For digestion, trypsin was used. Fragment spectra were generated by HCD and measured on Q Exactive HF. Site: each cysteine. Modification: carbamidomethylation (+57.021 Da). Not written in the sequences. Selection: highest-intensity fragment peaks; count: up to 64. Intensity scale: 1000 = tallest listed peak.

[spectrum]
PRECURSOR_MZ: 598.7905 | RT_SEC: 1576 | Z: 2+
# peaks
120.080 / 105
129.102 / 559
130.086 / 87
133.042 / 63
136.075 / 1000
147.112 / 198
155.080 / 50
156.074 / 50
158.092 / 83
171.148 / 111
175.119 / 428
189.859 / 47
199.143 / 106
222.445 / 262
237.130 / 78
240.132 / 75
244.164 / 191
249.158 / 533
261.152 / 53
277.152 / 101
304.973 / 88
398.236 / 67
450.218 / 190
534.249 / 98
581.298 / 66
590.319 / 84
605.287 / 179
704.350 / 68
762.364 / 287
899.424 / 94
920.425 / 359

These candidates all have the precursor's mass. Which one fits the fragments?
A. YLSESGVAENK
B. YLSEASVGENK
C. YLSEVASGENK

YLSEVASGENK, option C. In terms of matched b and y ions, the counts are 5 for A, 5 for B and 7 for C.

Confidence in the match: almost certain
Annotation: 129.10 y1-H2O; 130.09 y1-NH3; 136.08 Imm-Y; 147.11 y1; 249.16 a2; 261.15 y2; 277.15 b2; 534.25 y5; 605.29 y6; 704.35 y7; 920.43 y9